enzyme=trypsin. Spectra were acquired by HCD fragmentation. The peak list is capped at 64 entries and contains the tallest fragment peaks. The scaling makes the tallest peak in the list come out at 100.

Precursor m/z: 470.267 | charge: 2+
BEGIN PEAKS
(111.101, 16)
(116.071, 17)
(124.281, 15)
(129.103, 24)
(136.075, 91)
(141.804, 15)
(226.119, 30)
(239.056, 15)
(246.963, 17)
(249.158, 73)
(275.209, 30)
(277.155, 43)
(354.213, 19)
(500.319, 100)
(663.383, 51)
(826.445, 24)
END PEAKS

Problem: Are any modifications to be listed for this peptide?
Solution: No, there is none to report.

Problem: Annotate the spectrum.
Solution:
y2	275.209
y4	500.319
y5	663.383
y6	826.445
b2	277.155
y1-H2O	129.103
a2	249.158
int(PQ)	226.119
int(PQK)	354.213
immonium Y	136.075

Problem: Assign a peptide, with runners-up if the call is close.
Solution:
  IYYPQKK: 98%

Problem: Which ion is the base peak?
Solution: For m/z 500.319, the assignment is y4: the last 4 residues (PQKK), charge 1+.

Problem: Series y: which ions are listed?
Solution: y2, y4, y5 and y6.

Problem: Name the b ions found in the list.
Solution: b2.